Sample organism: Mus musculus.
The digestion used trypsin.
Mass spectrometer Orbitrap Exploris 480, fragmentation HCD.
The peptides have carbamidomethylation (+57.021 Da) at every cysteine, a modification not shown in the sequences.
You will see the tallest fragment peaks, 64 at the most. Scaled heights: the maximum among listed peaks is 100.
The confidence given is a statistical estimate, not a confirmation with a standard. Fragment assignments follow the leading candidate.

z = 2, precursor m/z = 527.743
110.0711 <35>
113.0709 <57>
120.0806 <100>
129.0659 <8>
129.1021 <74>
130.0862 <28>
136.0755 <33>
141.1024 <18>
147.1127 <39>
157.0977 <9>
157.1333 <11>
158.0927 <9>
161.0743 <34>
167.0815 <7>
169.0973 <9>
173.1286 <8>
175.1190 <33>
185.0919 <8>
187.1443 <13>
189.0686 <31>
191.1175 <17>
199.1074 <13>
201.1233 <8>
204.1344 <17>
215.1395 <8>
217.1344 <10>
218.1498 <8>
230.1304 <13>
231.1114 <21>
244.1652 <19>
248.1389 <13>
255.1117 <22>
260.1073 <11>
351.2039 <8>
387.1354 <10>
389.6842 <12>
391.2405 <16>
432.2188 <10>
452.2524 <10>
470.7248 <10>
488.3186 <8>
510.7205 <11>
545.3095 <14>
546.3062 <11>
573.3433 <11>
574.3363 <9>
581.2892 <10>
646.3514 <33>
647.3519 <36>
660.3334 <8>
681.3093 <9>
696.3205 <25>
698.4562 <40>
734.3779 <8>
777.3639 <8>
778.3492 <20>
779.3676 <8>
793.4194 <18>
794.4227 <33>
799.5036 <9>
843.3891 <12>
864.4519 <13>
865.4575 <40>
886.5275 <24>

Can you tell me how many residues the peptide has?
Peptide length = 9 residues.

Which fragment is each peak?
120.0806  immonium F
129.1021  y1-H2O
130.0862  y1-NH3
147.1127  y1
204.1344  y2
351.2039  y3
452.2524  y4
470.7248  y8++
581.2892  y5
696.3205  y6
843.3891  y7

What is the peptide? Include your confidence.
1. NPFDETFGK, high
Probably mixed in: GMAFTLQER, charge 2, m/z 526.76; its peaks: y1 175.1190, b2 189.0686, b3 260.1073, y3 432.2188, y5 646.3514, y6 793.4194